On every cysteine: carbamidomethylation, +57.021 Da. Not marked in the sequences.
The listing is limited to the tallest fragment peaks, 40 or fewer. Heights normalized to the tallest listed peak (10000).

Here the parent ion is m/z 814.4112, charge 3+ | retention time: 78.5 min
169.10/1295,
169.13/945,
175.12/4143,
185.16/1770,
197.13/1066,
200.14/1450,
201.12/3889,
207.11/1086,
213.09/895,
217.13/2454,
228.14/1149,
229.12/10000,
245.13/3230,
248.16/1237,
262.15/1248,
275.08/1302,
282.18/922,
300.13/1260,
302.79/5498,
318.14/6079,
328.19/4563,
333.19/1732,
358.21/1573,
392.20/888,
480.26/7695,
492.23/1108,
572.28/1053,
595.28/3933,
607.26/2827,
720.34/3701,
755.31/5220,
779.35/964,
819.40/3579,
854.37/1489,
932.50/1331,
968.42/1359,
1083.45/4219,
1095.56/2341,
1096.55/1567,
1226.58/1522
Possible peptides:
  VEVLPALTDNYMYLVIDDETK (0.99)
Theoretical neutral mass: 2440.2083 Da
Matched intensity: 36%
Bonds covered: 10 of 20
Protein's organism: Homo sapiens
Precursor neutral mass: 2440.212 Da
Fragment ions:
a2 201.12
b2 229.12
y2 248.16
internal LPA 282.18
b3 328.19
y4 492.23
y5 607.26
y6 720.34
y7 819.40
y8 932.50
y9 1095.56
y10 1226.58

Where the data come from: The sample was obtained from Homo sapiens. Experimental condition: material: left anterior descending coronary artery, distal segment. The peptides come from proteins digested with trypsin. Spectra were recorded on Q Exactive HF using HCD fragmentation.